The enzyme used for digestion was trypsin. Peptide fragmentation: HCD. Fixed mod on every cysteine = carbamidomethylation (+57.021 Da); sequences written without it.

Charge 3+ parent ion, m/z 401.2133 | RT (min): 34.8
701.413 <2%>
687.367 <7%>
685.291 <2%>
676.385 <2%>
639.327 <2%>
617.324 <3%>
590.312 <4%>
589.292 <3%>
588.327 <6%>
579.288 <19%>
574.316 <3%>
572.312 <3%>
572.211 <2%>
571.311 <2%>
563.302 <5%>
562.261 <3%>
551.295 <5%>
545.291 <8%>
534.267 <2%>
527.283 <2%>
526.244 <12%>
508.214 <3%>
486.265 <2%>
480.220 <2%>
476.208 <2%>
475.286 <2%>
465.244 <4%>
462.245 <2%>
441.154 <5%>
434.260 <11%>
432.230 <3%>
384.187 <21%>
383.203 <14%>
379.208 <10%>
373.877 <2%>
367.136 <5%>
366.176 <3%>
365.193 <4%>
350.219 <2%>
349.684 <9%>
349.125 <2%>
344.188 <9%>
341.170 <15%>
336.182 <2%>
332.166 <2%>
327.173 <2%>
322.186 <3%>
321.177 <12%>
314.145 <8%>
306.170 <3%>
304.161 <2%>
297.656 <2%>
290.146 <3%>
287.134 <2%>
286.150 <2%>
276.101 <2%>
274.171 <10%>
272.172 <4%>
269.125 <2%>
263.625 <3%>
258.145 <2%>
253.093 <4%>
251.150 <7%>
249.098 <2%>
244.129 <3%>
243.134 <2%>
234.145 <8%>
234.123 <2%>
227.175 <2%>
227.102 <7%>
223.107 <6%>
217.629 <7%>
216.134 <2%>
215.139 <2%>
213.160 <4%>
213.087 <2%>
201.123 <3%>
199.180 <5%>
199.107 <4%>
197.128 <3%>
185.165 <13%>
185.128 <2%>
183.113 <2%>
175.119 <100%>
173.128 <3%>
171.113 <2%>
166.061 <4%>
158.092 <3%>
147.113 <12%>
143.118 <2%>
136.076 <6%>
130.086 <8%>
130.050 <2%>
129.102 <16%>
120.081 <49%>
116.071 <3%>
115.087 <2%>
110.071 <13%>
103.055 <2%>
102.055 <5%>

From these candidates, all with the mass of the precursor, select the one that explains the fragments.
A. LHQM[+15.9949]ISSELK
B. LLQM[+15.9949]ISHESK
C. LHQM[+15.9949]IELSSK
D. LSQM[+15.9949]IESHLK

It's C: LHQM[+15.9949]IELSSK. b and y ion matches: 8 for A, 3 for B, 11 for C and 4 for D.

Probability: 99%
Annotated peaks: 129.102 is y1-H2O, 110.071 is imm H, 147.113 is y1, 526.244 is b4, 321.177 is y3, 434.260 is y4, 379.208 is b3, 234.145 is y2, 545.291 is y5-H2O, 130.086 is y1-NH3, 251.150 is b2, 563.302 is y5, 102.055 is imm E, 263.625 is b4++, 432.230 is b7-H2O++, 462.245 is b4-CH4SO, 639.327 is b5, 216.134 is y2-H2O, 676.385 is y6